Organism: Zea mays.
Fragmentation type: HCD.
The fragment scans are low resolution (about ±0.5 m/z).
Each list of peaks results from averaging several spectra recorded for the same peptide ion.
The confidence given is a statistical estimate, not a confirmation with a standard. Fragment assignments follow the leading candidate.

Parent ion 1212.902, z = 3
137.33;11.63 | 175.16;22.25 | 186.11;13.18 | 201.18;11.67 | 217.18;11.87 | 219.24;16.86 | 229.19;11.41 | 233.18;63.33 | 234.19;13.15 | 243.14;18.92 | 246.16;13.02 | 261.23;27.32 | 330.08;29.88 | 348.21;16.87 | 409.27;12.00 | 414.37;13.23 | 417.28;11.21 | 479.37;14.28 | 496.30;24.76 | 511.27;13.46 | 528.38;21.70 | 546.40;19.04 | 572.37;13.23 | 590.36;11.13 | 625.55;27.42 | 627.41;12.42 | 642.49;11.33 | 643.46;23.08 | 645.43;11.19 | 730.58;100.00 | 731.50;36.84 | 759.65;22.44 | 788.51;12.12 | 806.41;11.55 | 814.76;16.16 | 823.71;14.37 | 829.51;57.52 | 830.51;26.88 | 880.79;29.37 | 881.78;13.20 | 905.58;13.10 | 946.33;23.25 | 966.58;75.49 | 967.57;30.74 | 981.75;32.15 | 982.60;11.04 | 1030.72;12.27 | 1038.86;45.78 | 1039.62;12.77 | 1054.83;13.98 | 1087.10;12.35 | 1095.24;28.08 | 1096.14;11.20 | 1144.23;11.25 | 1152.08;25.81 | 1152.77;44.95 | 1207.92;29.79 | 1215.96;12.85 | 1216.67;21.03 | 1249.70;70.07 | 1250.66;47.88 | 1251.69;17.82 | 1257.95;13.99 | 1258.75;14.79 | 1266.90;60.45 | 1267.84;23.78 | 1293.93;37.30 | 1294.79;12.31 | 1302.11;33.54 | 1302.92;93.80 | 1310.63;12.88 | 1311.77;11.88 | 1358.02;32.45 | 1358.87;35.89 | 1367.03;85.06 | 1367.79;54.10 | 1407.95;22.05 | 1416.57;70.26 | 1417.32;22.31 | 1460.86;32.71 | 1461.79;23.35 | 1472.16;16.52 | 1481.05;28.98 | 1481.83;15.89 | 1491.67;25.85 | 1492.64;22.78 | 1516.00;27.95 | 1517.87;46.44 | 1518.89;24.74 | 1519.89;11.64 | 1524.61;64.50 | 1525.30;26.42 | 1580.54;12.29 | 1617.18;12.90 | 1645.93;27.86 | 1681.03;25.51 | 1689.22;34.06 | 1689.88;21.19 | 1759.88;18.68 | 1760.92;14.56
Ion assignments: 175.16: y1+, 233.18: a2+, 246.16: y2+, 261.23: b2+, 348.21: b3+, 409.27: y3+, 479.37: y4-NH3+, 496.30: y4+, 572.37: b6-H2O+, 590.36: b6+, 643.46: y5+, 730.58: y6+ or y19+++, 759.65: y13++, 788.51: b8-H2O+, 806.41: b8+, 823.71: y14++, 829.51: y7+, 830.51: y7+ 13C, 905.58: b9+, 946.33: y16++, 966.58: y8+, 967.57: y8+ 13C, 981.75: y17++, 1038.86: y18++, 1095.24: y19++, 1152.08: y20++, 1152.77: y9+, 1249.70: y10+, 1250.66: y10+ 13C, 1266.90: y22++, 1302.11: y23++, 1367.03: y24++, 1416.57: y25++, 1460.86: y12+, 1461.79: y12+ 13C, 1481.05: y26++, 1517.87: y13+, 1518.89: y13+ 13C, 1524.61: y27++, 1617.18: y29++, 1645.93: y14+, 1689.22: y31++, 1759.88: y15+, 1760.92: y15+ 13C
Sequences that fit:
* FLSGGQSEVEATQNLNAMNQGPNPWHVSFSYAR, confident
Theoretical neutral mass: 3635.6852 Da | Share of listed intensity explained: 57% | Backbone bonds with an ion: 27 of 32 | Residues the ladder does not order: F1-L2, G5-Q6, T12-Q13, P22-N23, V27-S28